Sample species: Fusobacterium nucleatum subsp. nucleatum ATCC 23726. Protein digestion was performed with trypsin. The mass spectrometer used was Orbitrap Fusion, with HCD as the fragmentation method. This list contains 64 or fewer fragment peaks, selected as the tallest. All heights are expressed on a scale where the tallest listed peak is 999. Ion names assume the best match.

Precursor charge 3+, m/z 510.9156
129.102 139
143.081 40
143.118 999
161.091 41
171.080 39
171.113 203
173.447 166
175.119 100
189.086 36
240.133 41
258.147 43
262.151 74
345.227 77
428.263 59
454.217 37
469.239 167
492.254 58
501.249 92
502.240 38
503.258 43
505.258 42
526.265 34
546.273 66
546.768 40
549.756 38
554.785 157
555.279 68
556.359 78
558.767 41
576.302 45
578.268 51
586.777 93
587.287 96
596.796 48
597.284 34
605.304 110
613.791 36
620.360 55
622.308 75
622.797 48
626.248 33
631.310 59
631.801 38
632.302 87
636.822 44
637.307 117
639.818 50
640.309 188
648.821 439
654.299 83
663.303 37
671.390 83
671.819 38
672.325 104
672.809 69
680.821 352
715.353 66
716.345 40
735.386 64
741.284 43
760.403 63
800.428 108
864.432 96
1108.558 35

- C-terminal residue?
  Arginine, R.

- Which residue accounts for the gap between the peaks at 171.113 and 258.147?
  Measured gap 87.034 versus residue mass 87.032: a match to serine (S).

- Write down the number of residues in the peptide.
  A total of 14 residues.

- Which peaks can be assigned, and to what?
  143.118,a2
171.113,b2
175.119,y1
240.133,b3-18
258.147,b3
345.227,y3
428.263,y4-64
454.217,y12^3
501.249,y8^2
549.756,y9-17^2
554.785,y10-64^2
556.359,y5-64
578.268,y10-17^2
586.777,y10^2
605.304,y11-64^2
620.360,y5
637.307,y11^2
648.821,y12-64^2
671.390,y6-64
671.819,y12-18^2
680.821,y12^2
735.386,y6
800.428,y7-64
864.432,y7
1108.558,y10-64

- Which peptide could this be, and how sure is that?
  GLSTGNHEDKM(+15.99)GIR
Confidence: 99%
Runners-up: none found